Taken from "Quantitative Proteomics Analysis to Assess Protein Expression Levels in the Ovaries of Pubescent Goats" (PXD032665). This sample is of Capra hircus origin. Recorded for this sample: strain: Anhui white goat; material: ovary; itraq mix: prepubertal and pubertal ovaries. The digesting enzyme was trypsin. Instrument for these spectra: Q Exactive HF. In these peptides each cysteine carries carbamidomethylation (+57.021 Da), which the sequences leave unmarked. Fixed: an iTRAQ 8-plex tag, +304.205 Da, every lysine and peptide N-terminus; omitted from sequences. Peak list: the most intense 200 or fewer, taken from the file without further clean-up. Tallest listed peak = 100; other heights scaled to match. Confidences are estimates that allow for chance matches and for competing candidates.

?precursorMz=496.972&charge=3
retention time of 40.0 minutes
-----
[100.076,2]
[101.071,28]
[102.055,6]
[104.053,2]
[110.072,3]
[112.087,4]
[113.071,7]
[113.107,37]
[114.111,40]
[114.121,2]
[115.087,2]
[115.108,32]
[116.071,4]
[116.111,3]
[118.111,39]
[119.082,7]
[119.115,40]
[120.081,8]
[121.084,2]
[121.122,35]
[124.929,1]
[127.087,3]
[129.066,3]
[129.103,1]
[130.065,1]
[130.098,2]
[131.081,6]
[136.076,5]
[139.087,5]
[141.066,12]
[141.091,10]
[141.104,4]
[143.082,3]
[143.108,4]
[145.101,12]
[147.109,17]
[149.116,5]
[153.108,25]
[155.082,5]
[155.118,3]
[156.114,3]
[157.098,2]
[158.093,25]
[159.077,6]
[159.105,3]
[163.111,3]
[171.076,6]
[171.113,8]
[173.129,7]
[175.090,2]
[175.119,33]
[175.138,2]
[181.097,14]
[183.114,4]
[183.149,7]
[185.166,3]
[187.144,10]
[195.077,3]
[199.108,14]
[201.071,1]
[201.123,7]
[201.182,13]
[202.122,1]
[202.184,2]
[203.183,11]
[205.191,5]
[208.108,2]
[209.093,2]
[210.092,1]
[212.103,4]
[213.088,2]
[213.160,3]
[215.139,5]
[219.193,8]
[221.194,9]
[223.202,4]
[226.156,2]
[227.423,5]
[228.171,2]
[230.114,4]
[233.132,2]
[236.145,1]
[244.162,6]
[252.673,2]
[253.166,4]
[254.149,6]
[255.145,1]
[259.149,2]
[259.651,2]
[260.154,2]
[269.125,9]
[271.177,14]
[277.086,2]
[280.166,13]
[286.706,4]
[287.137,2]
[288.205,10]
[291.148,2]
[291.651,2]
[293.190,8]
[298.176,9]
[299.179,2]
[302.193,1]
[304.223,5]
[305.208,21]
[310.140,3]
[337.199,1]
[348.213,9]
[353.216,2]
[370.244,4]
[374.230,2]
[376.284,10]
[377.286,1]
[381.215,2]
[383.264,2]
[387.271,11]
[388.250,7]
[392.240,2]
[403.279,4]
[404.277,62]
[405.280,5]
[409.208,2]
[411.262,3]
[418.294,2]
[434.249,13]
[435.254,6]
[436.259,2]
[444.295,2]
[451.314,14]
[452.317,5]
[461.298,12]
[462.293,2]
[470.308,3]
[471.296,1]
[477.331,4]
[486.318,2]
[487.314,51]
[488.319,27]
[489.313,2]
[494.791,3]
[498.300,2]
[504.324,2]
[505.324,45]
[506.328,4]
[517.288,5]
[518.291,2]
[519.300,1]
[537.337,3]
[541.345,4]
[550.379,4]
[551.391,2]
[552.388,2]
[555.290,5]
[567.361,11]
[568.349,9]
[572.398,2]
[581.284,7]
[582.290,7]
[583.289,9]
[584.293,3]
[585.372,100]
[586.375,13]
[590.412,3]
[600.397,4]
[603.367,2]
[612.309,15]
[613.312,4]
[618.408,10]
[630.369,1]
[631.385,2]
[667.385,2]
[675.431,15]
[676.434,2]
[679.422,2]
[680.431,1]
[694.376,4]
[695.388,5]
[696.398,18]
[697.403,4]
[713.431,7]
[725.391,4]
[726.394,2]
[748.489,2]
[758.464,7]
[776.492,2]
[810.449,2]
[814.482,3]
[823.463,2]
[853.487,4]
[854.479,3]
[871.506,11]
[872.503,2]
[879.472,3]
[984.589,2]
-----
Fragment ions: 175.119 is y1; 288.205 is y2; 387.271 is y3; 585.372 is y5; 293.190 is y5(2+); 713.431 is y6; 814.482 is y7; 871.506 is y8; 984.589 is y9; 404.277 is b1; 505.324 is b2; 618.408 is b3; 675.431 is b4; 776.492 is b5; 158.093 is y1-NH3; 271.177 is y2-NH3; 370.244 is y3-NH3; 470.308 is y4-H2O; 471.296 is y4-NH3; 567.361 is y5-H2O; 568.349 is y5-NH3; 696.398 is y6-NH3; 348.213 is y6-H2O(2+); 853.487 is y8-H2O; 854.479 is y8-NH3; 487.314 is b2-H2O; 600.397 is b3-H2O; 758.464 is b5-H2O; 376.284 is a1; 477.331 is a2; 590.412 is a3; 748.489 is a5; 131.081 is internal GT-CO; 141.066 is internal GT-H2O; 159.077 is internal GT; 171.113 is internal LG; 173.129 is internal TV-CO; 181.097 is internal PT-H2O; 183.114 is internal TV-H2O; 185.166 is internal VL-CO; 187.144 is internal TL-CO; 199.108 is internal PT; 201.123 is internal TV; 212.103 is internal TQ-H2O; 213.160 is internal VL; 215.139 is internal TL; 230.114 is internal TQ; 269.125 is internal GTQ-H2O; 280.166 is internal PTV-H2O; 287.137 is internal GTQ; 298.176 is internal PTV; 411.262 is internal PTVL; 101.071 is Imm-Q; 112.087 is Imm-R-NH3; 113.107 is reporter ion; 114.111 is reporter ion; 114.121 is reporter ion; 115.108 is reporter ion; 116.111 is reporter ion; 118.111 is reporter ion; 119.115 is reporter ion; 121.122 is reporter ion; 299.179 is internal PTV M+1; 377.286 is a1 M+1; 405.280 is b1 M+1; 488.319 is b2-H2O M+1; 506.328 is b2 M+1; 586.375 is y5 M+1; 676.434 is b4 M+1; 697.403 is y6-NH3 M+1; 872.503 is y8 M+1
Possible peptides: {"VTLGTQPTVLR": "99%"}
PTMs: only the fixed ones
Molecular formula: C59[13C]7H117N18[15N]O19
Monoisotopic mass: 1487.8978 Da
Share of listed intensity explained: 65%
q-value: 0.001
From protein: DNA damage-binding protein 1 (DDB1, A0A452ENH1)
Residues: 629-639
Protein's organism: Capra hircus
Stretches of unproven order: P7-T8